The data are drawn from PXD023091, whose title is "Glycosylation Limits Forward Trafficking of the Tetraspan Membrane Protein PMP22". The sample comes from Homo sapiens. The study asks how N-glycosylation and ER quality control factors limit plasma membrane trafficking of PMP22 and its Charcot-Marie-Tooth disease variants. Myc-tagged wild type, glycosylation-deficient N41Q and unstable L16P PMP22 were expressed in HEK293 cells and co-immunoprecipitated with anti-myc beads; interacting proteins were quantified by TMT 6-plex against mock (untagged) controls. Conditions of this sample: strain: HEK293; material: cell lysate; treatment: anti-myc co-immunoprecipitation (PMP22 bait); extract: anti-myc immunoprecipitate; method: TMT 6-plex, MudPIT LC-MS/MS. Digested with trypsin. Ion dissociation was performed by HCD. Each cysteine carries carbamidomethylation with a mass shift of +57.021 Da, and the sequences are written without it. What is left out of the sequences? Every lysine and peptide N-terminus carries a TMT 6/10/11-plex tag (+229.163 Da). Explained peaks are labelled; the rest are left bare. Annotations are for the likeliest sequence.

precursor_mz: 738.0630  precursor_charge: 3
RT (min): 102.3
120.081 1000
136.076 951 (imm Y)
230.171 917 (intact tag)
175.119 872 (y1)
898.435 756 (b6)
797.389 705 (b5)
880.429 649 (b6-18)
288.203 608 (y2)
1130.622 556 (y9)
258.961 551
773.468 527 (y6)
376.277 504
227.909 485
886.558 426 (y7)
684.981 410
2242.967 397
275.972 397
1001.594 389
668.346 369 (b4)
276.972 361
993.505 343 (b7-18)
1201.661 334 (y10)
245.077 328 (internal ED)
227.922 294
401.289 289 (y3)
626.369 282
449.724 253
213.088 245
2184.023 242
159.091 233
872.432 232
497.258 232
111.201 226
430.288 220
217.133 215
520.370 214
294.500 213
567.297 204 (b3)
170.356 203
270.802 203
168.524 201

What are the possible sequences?
YSSTETLAEDLMQLLIR
ID confidence: 99%

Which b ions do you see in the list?
b3, b4, b5 and b6.